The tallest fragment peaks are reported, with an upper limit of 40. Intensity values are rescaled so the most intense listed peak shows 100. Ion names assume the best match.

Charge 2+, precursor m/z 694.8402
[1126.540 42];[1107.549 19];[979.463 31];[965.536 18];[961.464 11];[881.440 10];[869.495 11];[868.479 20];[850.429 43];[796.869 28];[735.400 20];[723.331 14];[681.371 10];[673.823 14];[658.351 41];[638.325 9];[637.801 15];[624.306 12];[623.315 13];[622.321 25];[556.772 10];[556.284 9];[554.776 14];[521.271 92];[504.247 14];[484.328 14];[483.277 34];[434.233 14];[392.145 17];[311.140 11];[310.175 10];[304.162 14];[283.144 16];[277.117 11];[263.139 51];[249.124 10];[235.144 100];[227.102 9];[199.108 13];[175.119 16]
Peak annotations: 310.175 (y2 +YK) | 521.271 (y4 +PN) | 622.321 (y5 +T) | 735.400 (y6 +L) | 850.429 (y7 +D) | 979.463 (y8 +E) | 1126.540 (y9 +F) | 263.139 (b2 +VY) | 504.247 (y4-NH3) | 961.464 (y8-H2O) | 235.144 (a2) | 199.108 (internal-TP) | 249.124 (internal-FE-CO) | 277.117 (internal-FE) | 283.144 (internal-YF-CO) | 311.140 (internal-YF) | 392.145 (internal-FED)
Sequence: VYFEDLTPNYK
Reliability: 99%
Could also be: nothing close
Monoisotopic mass: 1387.6660 Da
Error: -0.1 ppm
Bonds covered: 7 of 10
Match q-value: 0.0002
Species: Aquifex aeolicus
Measured neutral mass: 1387.666 Da

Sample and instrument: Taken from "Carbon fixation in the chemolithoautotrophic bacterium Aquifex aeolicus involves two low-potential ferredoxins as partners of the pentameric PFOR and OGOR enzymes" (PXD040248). Material from Aquifex aeolicus was analysed. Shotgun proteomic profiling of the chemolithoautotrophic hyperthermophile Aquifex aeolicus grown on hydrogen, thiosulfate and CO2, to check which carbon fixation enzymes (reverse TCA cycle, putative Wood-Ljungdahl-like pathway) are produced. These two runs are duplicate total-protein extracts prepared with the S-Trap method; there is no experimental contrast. Recorded for this sample: strain: VF5; material: cells; medium: SME mineral medium with H2/CO2 and thiosulfate; time: late exponential phase; extract: soluble fraction. Digestion was done with trypsin. For these measurements the instrument was Q Exactive and fragmentation was done by HCD.